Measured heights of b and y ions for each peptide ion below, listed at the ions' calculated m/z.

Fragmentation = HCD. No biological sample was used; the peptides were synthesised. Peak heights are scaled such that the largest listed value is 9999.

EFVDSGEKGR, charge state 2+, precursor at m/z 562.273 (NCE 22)
175.119,500(y1) 232.140,1300(y2) 277.118,6401(b2) 317.169,1600(y6 2+) 360.235,2099(y3)
374.683,1700(y7 2+) 376.187,1800(b3) 424.217,8798(y8 2+) 491.214,1899(b4) 497.751,5600(y9 2+)
546.299,3200(y5) 578.246,600(b5) 633.331,6498(y6) 748.358,9999(y7) 764.310,800(b7)
847.427,5698(y8) 949.426,300(b9)

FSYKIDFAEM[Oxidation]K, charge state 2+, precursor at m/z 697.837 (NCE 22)
147.113,1899(y1) 235.108,1800(b2) 294.148,6801(y2) 398.171,1300(b3) 423.191,1700(y3)
494.228,1400(y4) 499.255,1500(y8 2+) 526.266,2900(b4) 551.266,500(b9 2+) 580.786,9999(y9 2+)
624.302,4299(y10 2+) 624.784,3300(b10 2+) 639.350,5000(b5) 641.296,6498(y5) 754.377,5297(b6)
756.323,8300(y6) 869.407,9398(y7) 901.445,1500(b7) 972.483,1899(b8) 997.502,3100(y8)
1101.525,4599(b9) 1160.566,1400(y9) 1248.561,1999(b10)

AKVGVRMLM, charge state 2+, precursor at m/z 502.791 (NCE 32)
150.058,600(y1) 200.139,2600(b2) 299.208,1000(b3) 428.265,200(b8 2+) 467.272,1100(y8 2+)
550.284,400(y4) 611.399,100(b6) 649.352,400(y5) 706.374,6601(y6) 742.439,100(b7)
805.442,9999(y7) 855.523,200(b8)

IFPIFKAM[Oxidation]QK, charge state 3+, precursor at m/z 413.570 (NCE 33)
147.113,4316(y1) 261.160,2420(b2) 275.171,1158(y2) 311.173,1053(y5 2+) 358.213,3051(b3)
384.707,2420(y6 2+) 409.252,421(b7 2+) 422.207,2106(y3) 441.249,1789(y7 2+) 489.776,5473(y8 2+)
493.244,5790(y4) 563.310,1053(y9 2+) 621.339,4421(y5) 768.407,9999(y6) 817.497,2842(b7)
881.491,2737(y7)